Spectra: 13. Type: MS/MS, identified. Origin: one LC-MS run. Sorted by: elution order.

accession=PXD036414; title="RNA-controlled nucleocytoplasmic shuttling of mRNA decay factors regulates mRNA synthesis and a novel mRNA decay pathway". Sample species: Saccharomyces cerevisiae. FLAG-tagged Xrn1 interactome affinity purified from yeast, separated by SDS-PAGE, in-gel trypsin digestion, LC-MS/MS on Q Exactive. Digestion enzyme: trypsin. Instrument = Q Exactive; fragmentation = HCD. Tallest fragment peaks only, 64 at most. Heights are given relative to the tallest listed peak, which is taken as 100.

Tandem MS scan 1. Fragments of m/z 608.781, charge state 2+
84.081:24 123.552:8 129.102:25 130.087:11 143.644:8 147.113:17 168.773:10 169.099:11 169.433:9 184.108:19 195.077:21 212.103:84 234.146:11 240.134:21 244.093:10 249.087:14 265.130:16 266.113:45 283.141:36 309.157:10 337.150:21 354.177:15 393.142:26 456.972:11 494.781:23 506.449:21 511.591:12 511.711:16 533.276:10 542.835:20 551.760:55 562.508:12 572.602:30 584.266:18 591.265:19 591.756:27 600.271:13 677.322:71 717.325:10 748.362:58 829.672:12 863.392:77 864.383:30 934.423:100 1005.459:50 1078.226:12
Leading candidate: NPAADAGSNNASK
ID confidence: very strong
Lower-ranked matches: none close
Peak identities: y1+ 147.113 | y2+ 234.146 | y7+ 677.322 | y8+ 748.362 | y9+ 863.392 | y10+ 934.423 | y11+ 1005.459 | y12++ 551.760 | b2+ 212.103 | b3+ 283.141 | b4+ 354.177 | y1-H2O+ 129.102 | y1-NH3+ 130.087 | b2-NH3+ 195.077 | b3-H2O+ 265.130 | b3-NH3+ 266.113 | b4-NH3+ 337.150 | a2+ 184.108 | p-NH3++ 600.271 | internal PA 169.099 | internal PAA 240.134 | internal DAG 244.093 | Imm-K-NH3 84.081

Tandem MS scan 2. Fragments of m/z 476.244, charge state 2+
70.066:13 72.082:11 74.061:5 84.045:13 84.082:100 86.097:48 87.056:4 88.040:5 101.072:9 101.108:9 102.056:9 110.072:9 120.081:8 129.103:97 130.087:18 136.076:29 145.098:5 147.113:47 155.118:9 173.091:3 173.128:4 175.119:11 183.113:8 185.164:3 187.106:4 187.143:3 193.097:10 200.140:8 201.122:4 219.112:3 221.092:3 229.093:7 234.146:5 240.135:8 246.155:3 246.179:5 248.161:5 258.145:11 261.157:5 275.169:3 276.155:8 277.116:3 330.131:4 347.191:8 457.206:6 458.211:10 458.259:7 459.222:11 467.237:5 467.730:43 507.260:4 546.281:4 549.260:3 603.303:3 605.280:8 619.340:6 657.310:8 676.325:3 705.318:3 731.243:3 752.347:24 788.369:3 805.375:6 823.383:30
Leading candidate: KAFEEAEK
ID confidence: very strong
Lower-ranked matches: none close
Peak identities: y1+ 147.113 | y2+ 276.155 | y3+ 347.191 | y5+ 605.280 | y6+ 752.347 | y7+ 823.383 | b2+ 200.140 | b6+ 676.325 | b7+ 805.375 | y1-H2O+ 129.103 | y1-NH3+ 130.087 | y2-H2O+ 258.145 | b2-NH3+ 183.113 | b4-NH3+ 459.222 | a1+ 101.108 | p-H2O++ 467.237 | p-NH3++ 467.730 | internal EEA 330.131 | Imm-E-H2O 84.045 | Imm-K-NH3 84.082 | Imm-E 102.056 | Imm-F 120.081

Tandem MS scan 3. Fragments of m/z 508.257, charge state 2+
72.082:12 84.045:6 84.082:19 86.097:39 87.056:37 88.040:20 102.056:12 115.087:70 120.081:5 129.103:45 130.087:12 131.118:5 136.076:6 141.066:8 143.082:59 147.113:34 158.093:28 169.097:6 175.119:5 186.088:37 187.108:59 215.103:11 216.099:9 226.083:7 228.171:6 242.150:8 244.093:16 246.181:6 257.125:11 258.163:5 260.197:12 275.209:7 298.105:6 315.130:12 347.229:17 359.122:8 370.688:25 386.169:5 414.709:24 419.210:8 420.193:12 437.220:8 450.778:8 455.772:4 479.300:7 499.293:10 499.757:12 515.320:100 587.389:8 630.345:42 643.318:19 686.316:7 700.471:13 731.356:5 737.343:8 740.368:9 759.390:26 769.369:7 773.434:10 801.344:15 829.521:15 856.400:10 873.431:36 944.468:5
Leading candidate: AANEDPASIK
ID confidence: very strong
Lower-ranked matches: none close
Peak identities: y1+ 147.113 | y2+ 260.197 | y3+ 347.229 | y5+ 515.320 | y5++ 258.163 | y6+ 630.345 | y7+ 759.390 | y8+ 873.431 | y8++ 437.220 | y9+ 944.468 | b2+ 143.082 | b3+ 257.125 | b4+ 386.169 | y1-H2O+ 129.103 | y1-NH3+ 130.087 | y8-NH3+ 856.400 | a2+ 115.087 | internal AN-CO 158.093 | internal PA 169.097 | internal AN 186.088 | internal NE-CO 216.099 | internal NE-H2O 226.083 | internal NE 244.093 | internal ANE 315.130 | internal NED 359.122 | Imm-E-H2O 84.045 | Imm-K-NH3 84.082 | Imm-L/I 86.097 | Imm-N 87.056 | Imm-D 88.040 | Imm-E 102.056

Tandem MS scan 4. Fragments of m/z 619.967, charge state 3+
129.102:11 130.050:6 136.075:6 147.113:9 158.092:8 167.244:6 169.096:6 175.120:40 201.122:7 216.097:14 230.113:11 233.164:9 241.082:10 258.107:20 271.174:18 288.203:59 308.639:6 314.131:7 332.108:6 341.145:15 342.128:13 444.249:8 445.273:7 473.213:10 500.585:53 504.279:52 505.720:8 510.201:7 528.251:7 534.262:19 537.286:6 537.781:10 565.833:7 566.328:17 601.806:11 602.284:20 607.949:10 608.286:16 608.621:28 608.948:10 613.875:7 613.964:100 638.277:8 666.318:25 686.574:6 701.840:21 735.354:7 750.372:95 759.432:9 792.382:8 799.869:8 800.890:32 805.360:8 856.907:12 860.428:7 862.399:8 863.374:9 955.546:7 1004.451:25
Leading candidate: QETPAEEGEQGEKGQIK
ID confidence: very strong
Lower-ranked matches: none close
Peak identities: y1+ 147.113 | y4+ 445.273 | y7+ 759.432 | y8++ 444.249 | y10++ 537.286 | y11++ 601.806 | y12++ 666.318 | y13++ 701.840 | y14++ 750.372 | y15++ 800.890 | y15+++ 534.262 | b2+ 258.107 | y1-H2O+ 129.102 | y15-NH3++ 792.382 | y16-NH3++ 856.907 | b2-NH3+ 241.082 | b3-H2O+ 341.145 | b3-NH3+ 342.128 | b6-H2O+ 638.277 | a2+ 230.113 | p-H2O+++ 613.964 | internal PA 169.096

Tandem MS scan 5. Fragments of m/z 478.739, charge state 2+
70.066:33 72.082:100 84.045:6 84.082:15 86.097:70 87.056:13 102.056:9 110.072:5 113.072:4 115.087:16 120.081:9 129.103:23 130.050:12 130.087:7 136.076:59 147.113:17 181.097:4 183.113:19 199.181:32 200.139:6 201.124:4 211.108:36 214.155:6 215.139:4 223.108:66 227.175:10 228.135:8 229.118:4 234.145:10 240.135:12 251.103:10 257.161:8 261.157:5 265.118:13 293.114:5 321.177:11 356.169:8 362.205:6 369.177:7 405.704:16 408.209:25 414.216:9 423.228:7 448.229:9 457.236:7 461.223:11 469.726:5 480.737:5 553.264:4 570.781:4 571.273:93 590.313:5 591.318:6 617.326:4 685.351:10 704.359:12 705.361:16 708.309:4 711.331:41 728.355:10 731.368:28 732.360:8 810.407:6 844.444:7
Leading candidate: [Gln->pyro-Glu]-QLDQDLNK
ID confidence: strong
Lower-ranked matches: none close
Peak identities: y1+ 147.113 | y2+ 261.157 | y5+ 617.326 | y6+ 732.360 | y7++ 423.228 | y1-H2O+ 129.103 | y1-NH3+ 130.087 | y7-H2O++ 414.216 | a1+ 84.045 | p-H2O++ 469.726 | Imm-K-NH3 84.082 | Imm-L/I 86.097 | Imm-N 87.056

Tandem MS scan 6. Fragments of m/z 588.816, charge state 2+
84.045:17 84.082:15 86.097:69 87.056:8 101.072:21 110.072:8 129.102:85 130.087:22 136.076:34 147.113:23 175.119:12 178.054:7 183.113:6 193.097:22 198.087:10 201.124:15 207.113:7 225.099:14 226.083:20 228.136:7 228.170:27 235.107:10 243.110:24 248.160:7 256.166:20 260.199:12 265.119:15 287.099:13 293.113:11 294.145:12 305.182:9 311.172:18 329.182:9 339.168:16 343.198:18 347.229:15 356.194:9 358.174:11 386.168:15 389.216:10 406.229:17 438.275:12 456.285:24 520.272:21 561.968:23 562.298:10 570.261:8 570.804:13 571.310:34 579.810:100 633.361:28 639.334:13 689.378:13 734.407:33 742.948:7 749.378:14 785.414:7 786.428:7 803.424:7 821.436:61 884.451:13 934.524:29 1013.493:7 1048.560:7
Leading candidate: QNLSTINTGTK
ID confidence: very strong
Lower-ranked matches: none close
Peak identities: y1+ 147.113 | y2+ 248.160 | y3+ 305.182 | y4+ 406.229 | y5+ 520.272 | y6+ 633.361 | y7+ 734.407 | y8+ 821.436 | y9+ 934.524 | y10+ 1048.560 | b2+ 243.110 | b3+ 356.194 | y1-H2O+ 129.102 | y1-NH3+ 130.087 | y8-H2O+ 803.424 | b2-H2O+ 225.099 | b2-NH3+ 226.083 | b3-NH3+ 339.168 | b10-NH3+ 1013.493 | a1+ 101.072 | p-H2O++ 579.810 | internal LS-H2O 183.113 | internal LS 201.124 | internal NL 228.136 | internal TIN-H2O 311.172 | internal TIN 329.182 | Imm-Q-NH3 84.045 | Imm-K-NH3 84.082 | Imm-L/I 86.097 | Imm-N 87.056

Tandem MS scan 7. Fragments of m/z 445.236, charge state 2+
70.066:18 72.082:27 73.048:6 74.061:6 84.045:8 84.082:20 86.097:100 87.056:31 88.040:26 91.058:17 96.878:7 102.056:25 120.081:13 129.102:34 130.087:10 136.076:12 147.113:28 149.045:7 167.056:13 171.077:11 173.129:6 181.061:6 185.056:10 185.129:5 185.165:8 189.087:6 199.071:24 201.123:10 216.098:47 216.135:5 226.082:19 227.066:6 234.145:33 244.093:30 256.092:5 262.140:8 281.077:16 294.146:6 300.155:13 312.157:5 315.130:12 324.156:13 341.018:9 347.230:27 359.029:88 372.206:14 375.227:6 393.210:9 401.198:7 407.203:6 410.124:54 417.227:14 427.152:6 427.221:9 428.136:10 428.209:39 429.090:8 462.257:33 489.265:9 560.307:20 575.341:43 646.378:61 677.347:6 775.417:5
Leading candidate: NEALDLSK
ID confidence: very strong
Lower-ranked matches: none close
Peak identities: y1+ 147.113 | y2+ 234.145 | y3+ 347.230 | y4+ 462.257 | y5+ 575.341 | y6+ 646.378 | y7+ 775.417 | b2+ 244.093 | b3+ 315.130 | y1-H2O+ 129.102 | y1-NH3+ 130.087 | y2-H2O+ 216.135 | b2-H2O+ 226.082 | b2-NH3+ 227.066 | a1+ 87.056 | a2+ 216.098 | internal LS-CO 173.129 | internal AL 185.129 | internal LS 201.123 | internal ALD 300.155 | Imm-E-H2O 84.045 | Imm-K-NH3 84.082 | Imm-L/I 86.097 | Imm-D 88.040 | Imm-E 102.056

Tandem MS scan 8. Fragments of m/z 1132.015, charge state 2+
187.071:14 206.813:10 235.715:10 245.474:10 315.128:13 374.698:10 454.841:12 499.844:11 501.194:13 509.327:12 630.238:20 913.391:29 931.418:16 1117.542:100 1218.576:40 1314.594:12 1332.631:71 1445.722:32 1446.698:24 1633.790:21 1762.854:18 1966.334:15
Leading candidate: DAQGEESTINTPTGDESGEVVK
ID confidence: strong
Lower-ranked matches: none close
Peak identities: y11+ 1117.542 | y12+ 1218.576 | y13+ 1332.631 | y14+ 1445.722 | y16+ 1633.790 | y17+ 1762.854 | b2+ 187.071 | b3+ 315.128 | b5+ 501.194 | b6+ 630.238 | b9+ 931.418 | y13-H2O+ 1314.594 | b9-H2O+ 913.391

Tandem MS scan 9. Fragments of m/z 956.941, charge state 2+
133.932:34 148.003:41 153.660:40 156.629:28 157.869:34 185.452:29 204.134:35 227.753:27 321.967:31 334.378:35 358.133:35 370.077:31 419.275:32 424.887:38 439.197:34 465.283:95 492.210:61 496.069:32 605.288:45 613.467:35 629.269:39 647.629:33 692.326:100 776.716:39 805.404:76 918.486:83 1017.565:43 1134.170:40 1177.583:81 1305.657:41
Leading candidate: SYNENQC[Carbamidomethyl]VIISGESGAGK
ID confidence: strong
Lower-ranked matches: none close
Peak identities: y2+ 204.134 | y7+ 605.288 | y8+ 692.326 | y9+ 805.404 | y10+ 918.486 | y11+ 1017.565 | y12+ 1177.583 | y13+ 1305.657 | internal NEN 358.133

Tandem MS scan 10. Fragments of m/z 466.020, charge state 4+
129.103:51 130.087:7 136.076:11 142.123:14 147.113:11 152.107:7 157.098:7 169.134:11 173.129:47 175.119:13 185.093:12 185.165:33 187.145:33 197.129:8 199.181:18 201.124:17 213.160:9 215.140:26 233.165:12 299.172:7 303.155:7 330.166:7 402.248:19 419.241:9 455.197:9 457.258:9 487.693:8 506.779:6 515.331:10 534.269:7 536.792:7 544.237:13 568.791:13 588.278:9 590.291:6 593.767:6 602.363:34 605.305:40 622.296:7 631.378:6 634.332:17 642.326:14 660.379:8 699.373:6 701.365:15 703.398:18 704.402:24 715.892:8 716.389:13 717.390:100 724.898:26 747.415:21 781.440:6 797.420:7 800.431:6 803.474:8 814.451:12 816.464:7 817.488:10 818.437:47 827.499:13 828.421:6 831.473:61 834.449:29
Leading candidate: VISLEINHQPVQEVKK
ID confidence: strong
Lower-ranked matches: none close
Peak identities: y1+ 147.113 | y5+ 631.378 | y7+ 827.499 | y11++ 660.379 | y12++ 724.898 | y13++ 781.440 | b2+ 213.160 | y1-H2O+ 129.103 | y1-NH3+ 130.087 | y12-H2O++ 715.892 | y12-NH3++ 716.389 | a2+ 185.165

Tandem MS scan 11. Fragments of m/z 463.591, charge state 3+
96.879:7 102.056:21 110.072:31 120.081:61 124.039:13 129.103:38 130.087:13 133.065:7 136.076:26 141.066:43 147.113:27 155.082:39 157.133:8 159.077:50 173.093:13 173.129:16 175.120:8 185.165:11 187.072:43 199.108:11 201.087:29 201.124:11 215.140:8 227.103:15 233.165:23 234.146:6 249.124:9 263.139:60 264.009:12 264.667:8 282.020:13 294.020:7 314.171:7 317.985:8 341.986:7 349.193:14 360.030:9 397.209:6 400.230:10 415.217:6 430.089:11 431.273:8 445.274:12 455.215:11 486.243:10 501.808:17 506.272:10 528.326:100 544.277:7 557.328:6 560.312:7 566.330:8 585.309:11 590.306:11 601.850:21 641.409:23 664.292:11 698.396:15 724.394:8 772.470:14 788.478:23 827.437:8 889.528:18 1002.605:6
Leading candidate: GEAELTFIPQRK
ID confidence: very strong
Lower-ranked matches: none close
Peak identities: y1+ 147.113 | y3+ 431.273 | y4+ 528.326 | y4++ 264.667 | y5+ 641.409 | y6+ 788.478 | y7+ 889.528 | y8+ 1002.605 | y8++ 501.808 | y9++ 566.330 | y10++ 601.850 | b2+ 187.072 | y1-H2O+ 129.103 | y1-NH3+ 130.087 | y9-H2O++ 557.328 | a2+ 159.077 | internal AEL 314.171 | internal AELT 415.217 | Imm-E 102.056 | Imm-F 120.081

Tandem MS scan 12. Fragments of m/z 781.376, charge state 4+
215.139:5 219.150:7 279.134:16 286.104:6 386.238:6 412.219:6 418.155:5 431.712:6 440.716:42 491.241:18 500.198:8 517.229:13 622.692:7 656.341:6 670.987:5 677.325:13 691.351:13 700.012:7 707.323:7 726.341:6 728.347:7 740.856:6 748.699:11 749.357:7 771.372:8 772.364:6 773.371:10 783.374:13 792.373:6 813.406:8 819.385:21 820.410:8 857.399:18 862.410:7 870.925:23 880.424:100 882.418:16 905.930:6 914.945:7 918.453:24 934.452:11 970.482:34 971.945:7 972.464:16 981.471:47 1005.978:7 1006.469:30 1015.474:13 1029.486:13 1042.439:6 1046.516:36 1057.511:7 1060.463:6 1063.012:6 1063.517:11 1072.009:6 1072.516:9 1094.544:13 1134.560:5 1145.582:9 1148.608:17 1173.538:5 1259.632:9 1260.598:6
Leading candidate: KAIENGDEIPKGEPFDSNSITPGTEFMAK
ID confidence: strong
Lower-ranked matches: none close
Peak identities: y6+ 726.341 | y7+ 783.374 | y8+ 880.424 | y8++ 440.716 | y9+ 981.471 | y9++ 491.241 | y10+ 1094.544 | y14++ 749.357 | b7+ 728.347 | b8+ 857.399 | b9+ 970.482 | b13++ 691.351 | b15++ 813.406 | b16++ 870.925 | y8-H2O+ 862.410 | y8-H2O++ 431.712 | b17-NH3++ 905.930 | b19-H2O++ 1005.978 | b19-NH3++ 1006.469 | b20-NH3++ 1063.012 | internal IT 215.139 | internal PKGE 412.219 | internal PKGEPF 656.341 | b20-NH3++ iso1 1063.517

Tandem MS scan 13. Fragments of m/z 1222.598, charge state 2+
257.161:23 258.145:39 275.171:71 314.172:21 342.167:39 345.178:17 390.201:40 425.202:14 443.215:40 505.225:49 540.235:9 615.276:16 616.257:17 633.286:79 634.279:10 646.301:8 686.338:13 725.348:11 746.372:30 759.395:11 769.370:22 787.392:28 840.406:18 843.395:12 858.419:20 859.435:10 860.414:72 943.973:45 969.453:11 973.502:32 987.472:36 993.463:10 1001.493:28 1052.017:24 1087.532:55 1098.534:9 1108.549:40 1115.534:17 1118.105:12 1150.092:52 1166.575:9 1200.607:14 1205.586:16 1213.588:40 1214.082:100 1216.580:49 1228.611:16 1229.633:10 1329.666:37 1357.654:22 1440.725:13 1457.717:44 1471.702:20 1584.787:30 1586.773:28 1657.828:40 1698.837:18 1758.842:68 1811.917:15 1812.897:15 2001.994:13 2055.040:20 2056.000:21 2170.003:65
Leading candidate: [Acetyl]-ADITDKTAEQLENLNIQDDQK
ID confidence: very strong
Lower-ranked matches: none close
Peak identities: y2+ 275.171 | y3+ 390.201 | y4+ 505.225 | y5+ 633.286 | y6+ 746.372 | y7+ 860.414 | y8+ 973.502 | y9+ 1087.532 | y10+ 1216.580 | y11+ 1329.666 | y12+ 1457.717 | y13+ 1586.773 | y14+ 1657.828 | y15+ 1758.842 | y16++ 943.973 | y17+ 2001.994 | y17++ 1001.493 | y18++ 1052.017 | y19++ 1108.549 | b3+ 342.167 | b4+ 443.215 | b6+ 686.338 | b7+ 787.392 | b8+ 858.419 | b9+ 987.472 | b10+ 1115.534 | b11+ 1228.611 | b12+ 1357.654 | b13+ 1471.702 | b14+ 1584.787 | b15+ 1698.837 | b16+ 1811.917 | b19+ 2170.003 | y2-H2O+ 257.161 | y2-NH3+ 258.145 | y5-H2O+ 615.276 | y5-NH3+ 616.257 | y7-NH3+ 843.395 | y12-NH3+ 1440.725 | b4-H2O+ 425.202 | b5-H2O+ 540.235 | b7-H2O+ 769.370 | b8-H2O+ 840.406 | b9-H2O+ 969.453 | a3+ 314.172 | a7+ 759.395 | a11+ 1200.607 | p-H2O++ 1213.588 | p-NH3++ 1214.082 | internal TDK 345.178